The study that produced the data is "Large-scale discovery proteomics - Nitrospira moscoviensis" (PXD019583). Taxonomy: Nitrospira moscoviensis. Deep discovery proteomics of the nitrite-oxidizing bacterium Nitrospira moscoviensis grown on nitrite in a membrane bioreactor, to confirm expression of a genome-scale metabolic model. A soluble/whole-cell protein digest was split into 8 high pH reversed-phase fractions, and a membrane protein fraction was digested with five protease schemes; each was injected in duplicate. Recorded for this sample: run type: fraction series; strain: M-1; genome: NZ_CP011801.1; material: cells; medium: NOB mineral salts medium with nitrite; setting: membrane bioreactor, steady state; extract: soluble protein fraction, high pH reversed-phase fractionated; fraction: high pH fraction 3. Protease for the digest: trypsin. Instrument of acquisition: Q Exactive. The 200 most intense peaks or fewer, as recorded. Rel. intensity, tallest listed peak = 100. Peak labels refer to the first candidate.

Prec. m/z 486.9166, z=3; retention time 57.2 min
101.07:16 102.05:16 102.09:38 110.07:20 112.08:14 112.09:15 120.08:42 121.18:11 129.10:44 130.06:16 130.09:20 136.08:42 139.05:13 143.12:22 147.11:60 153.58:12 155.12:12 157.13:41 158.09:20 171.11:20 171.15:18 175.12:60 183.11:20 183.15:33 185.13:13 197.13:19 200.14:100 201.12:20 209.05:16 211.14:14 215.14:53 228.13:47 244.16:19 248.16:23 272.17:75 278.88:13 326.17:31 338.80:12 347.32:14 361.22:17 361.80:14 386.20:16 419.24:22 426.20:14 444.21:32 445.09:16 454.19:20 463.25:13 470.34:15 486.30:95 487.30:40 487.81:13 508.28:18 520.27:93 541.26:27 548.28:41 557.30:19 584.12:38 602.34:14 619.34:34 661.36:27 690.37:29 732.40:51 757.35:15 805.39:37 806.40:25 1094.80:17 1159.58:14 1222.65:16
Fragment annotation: 147.11 (y1), 248.16 (y2), 463.25 (y4), 520.27 (y5), 619.34 (y6), 690.37 (y7), 805.39 (y8), 228.13 (b2), 444.21 (b4), 541.26 (b5), 129.10 (y1-H2O), 130.09 (y1-NH3), 426.20 (b4-H2O), 200.14 (a2), 326.17 (DPL internal), 806.40 (y8 iso1)
Candidate peptides:
- NITDPLDAVGNTTK (99%)
Error: -5.6 ppm; Bonds covered: 10 of 13; Protein: K(+)-insensitive pyrophosphate-energized proton pump (hppA, A0A0K2GGC2); Protein positions: 455-468; Taxon: Nitrospira moscoviensis; Neutral mass: 1457.728 Da